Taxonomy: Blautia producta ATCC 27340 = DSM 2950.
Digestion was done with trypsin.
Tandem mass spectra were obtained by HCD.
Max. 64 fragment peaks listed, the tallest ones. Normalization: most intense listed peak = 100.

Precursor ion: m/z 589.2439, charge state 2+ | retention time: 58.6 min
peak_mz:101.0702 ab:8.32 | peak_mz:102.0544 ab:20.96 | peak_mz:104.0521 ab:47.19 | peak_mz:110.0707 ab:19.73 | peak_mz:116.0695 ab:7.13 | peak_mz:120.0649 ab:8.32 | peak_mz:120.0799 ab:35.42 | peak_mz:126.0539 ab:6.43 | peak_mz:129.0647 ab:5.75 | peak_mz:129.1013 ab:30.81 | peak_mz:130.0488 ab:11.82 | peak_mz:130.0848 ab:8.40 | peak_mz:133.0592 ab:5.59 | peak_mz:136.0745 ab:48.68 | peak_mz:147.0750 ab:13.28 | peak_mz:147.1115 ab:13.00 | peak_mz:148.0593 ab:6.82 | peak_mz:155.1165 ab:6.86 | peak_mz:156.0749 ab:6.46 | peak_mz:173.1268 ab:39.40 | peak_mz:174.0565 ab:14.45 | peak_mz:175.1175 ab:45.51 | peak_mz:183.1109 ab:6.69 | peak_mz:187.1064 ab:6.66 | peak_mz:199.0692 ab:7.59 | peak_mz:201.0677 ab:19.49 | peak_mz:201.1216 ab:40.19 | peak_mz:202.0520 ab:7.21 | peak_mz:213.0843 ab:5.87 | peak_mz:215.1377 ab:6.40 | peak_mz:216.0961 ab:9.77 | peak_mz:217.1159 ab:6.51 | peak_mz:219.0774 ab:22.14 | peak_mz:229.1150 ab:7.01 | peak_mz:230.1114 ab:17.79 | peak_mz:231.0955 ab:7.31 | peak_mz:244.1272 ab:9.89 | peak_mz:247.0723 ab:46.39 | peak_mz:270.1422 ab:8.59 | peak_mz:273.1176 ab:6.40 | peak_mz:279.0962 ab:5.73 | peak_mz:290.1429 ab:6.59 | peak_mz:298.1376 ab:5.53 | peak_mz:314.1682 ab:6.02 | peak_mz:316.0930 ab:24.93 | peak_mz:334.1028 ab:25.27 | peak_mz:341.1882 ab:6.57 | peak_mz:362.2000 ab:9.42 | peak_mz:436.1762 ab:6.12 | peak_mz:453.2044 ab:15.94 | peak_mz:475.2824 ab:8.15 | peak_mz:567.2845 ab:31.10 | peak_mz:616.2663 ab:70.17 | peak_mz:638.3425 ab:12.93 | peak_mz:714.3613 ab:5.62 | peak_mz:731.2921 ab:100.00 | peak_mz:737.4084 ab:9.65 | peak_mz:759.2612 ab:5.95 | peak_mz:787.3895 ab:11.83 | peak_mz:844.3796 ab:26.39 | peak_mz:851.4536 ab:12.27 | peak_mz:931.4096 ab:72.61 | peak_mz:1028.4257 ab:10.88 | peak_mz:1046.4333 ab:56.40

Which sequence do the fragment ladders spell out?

The precursor at m/z 589.2439 with charge 2+ has a neutral mass of 1176.473 Da.

From the C-terminus, the y series, with water plus one proton (19.018) as its origin:
y1 175.1175: +156.0997 = R
y2 290.1429: +115.0254 = D
y3 453.2044: +163.0615 = Y
y4 616.2663: +163.0619 = Y
y5 731.2921: +115.0258 = D
y6 844.3796: +113.0875 = L/I
y7 931.4096: +87.0300 = S
y8 1046.4333: +115.0237 = D
Last y -> MH+ (whole peptide): 131.05 = M

Here is the b series, read from the N-terminus and starting from a proton (1.007):
b2 247.0723: +246.0650 = a gap that fits D + M (order open)
b3 334.1028: +87.0305 = S

matched_peptide = MDSIDYYDR; calculated_mass = 1176.476 Da. Caveat: nothing in these steps tells L from I.

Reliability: near certain
Ion assignments: 175.1175: y1 | 290.1429: y2 | 453.2044: y3 | 616.2663: y4 | 731.2921: y5 | 844.3796: y6 | 931.4096: y7 | 1046.4333: y8 | 247.0723: b2 | 334.1028: b3 | 273.1176: y2-NH3 | 436.1762: y3-NH3 | 1028.4257: y8-H2O | 316.0930: b3-H2O | 219.0774: a2 | 173.1268: int. SI-CO | 183.1109: int. SI-H2O | 201.1216: int. SI | 229.1150: int. ID | 279.0962: int. DY | 104.0521: imm. M | 136.0745: imm. Y